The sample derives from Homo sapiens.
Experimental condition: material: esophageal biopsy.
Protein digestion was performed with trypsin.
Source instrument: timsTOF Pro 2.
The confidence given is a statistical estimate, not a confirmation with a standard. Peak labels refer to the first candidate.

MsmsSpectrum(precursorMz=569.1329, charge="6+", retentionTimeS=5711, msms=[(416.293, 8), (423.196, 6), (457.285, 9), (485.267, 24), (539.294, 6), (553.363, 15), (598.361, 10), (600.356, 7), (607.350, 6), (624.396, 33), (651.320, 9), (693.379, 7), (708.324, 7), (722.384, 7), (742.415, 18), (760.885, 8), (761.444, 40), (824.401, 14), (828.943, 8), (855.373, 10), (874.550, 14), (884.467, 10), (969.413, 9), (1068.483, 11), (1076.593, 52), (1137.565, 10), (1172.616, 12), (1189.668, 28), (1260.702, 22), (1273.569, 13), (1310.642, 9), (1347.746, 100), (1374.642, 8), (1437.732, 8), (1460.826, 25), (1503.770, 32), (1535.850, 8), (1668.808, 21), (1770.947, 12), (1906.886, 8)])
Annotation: 416.293 [y3 +KLR] | 553.363 [y4 +H] | 624.396 [y5 +A] | 761.444 [y6 +H] | 874.550 [y7 +L] | 1076.593 [y9 +SD] | 1189.668 [y10 +L] | 1260.702 [y11 +A] | 1347.746 [y12 +S] | 1460.826 [y13 +L] | 485.267 [b5] | 598.361 [b6 +L] | 884.467 [b9 +TNA] | 760.885 [b15^2] | 1503.770 [b15-NH3] | 423.196 [int AHVD]
Proposed peptides:
#1 KVADALTNAVAHVDDM[Oxidation]PNALSALSDLHAHKLR - 0.90
Mods: oxidation on M16 | Molecular formula: C146H241N45O47S | Calculated monoisotopic mass: 3408.7572 Da | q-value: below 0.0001 | Species: Homo sapiens | Neutral mass: 3408.754 Da | Residues whose order the peaks leave open: K1-A5, T7-A9, V10-D15, M16-A19, S24-D25, K30-R32